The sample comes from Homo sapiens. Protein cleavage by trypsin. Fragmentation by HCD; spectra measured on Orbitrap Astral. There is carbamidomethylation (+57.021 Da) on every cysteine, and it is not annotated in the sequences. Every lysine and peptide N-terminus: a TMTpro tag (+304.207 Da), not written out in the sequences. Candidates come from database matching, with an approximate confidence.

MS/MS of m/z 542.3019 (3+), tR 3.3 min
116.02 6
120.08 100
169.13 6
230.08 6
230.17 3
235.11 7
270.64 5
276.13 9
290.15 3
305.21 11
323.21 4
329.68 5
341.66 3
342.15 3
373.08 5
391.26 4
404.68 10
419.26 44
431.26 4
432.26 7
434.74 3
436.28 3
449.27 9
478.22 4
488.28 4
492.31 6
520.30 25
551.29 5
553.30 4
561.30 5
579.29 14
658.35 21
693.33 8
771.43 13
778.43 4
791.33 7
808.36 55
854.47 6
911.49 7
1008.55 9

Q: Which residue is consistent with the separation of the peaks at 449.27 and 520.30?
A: Here the gap is 71.03, a match for alanine (A) with its residue mass of 71.04.

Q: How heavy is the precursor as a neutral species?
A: The calculation (m/z − 1.00728) × 3 returns 1623.884 Da.

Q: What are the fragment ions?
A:
| m/z | ion |
|---|---|
| 520.30 | b3 |
| 658.35 | y6 |
| 771.43 | b6 |
| 305.21 | cleaved tag |
| 449.27 | b2 |
| 1008.55 | y10 |
| 911.49 | y9 |
| 432.26 | y4 |
| 854.47 | y8 |
| 492.31 | a3 |
| 329.68 | y6++ |
| 561.30 | y5 |
| 553.30 | y11++ |
| 431.26 | b2-H2O |

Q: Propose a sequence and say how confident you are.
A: GSAPPGPVPEGSIR - high

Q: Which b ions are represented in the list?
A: b2, b3 and b6.